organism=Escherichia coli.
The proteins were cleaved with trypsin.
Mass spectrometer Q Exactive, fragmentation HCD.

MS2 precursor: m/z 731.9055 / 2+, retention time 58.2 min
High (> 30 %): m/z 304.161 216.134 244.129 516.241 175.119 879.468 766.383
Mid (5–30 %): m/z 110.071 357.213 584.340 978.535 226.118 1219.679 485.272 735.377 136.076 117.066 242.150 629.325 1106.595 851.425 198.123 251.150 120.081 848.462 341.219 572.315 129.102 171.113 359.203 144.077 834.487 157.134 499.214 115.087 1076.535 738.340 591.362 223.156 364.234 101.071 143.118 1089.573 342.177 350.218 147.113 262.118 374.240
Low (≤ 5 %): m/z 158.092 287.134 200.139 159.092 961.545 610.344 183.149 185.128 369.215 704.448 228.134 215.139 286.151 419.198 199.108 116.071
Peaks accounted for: 175.119 is y1, 304.161 is y2, 516.241 is y4, 629.325 is y5, 766.383 is y6, 879.468 is y7, 978.535 is y8, 1106.595 is y9, 1219.679 is y10, 610.344 is y10^2+, 244.129 is b2, 357.213 is b3, 485.272 is b4, 584.340 is b5, 834.487 is b7, 158.092 is y1-NH3, 286.151 is y2-H2O, 287.134 is y2-NH3, 499.214 is y4-NH3, 1089.573 is y9-NH3, 226.118 is b2-H2O, 117.066 is a1, 216.134 is a2, 200.139 is int. QV-CO, 223.156 is int. LH-CO, 228.134 is int. QV, 242.150 is int. LQ, 251.150 is int. LH, 341.219 is int. VLQ, 350.218 is int. VLH, 364.234 is int. LHI, 101.071 is Imm-Q, 110.071 is Imm-H
Top candidate: [Carbamidomethyl]-SVLQVLHIPDER [moderate]